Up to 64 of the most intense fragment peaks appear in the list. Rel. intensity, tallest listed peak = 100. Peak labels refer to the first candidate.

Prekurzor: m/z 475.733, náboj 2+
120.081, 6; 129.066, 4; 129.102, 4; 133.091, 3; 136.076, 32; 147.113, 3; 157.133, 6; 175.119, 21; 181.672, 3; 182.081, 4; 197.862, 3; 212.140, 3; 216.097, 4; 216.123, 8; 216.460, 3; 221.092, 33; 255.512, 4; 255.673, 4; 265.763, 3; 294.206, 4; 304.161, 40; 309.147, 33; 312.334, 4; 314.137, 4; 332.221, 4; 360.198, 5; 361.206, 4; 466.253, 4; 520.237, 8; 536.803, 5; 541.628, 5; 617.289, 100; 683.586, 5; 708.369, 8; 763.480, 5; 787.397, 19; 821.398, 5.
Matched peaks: [(175.119, "y1 +R"), (304.161, "y2 +E"), (520.237, "y4 +TD"), (617.289, "y5 +P"), (309.147, "y5++"), (787.397, "y7 +GL"), (221.092, "b2 +YG"), (314.137, "internal PTD"), (136.076, "Y immonium")]
Call: YGLPTDER (0.99)
Chemical formula: C41H63N11O15; Monoisotopic mass: 949.4505 Da; Matched intensity: 70%; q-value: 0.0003; Source protein: Sulfatase (THSYN_06995, A0A2K8U573); Organism: Candidatus Thiodictyon

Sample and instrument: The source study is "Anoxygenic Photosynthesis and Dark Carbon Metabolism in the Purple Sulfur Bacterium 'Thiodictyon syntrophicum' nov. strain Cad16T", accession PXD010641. Sample origin: Candidatus Thiodictyon syntrophicum str. Cad16. Cell pellets lysed in sodium deoxycholate, sonicated, digested with iST kit; nanoLC C18 column, Q Exactive DDA, label-free quantification with MaxQuant. Conditions of this sample: strain: Cad16T; genome: GCA_002813775.1; material: cells from in situ dialysis bag culture; medium: autotrophic Pfennig's medium II; setting: Lake Cadagno chemocline, in situ. Digestion: trypsin. Acquisition: HCD on Q Exactive.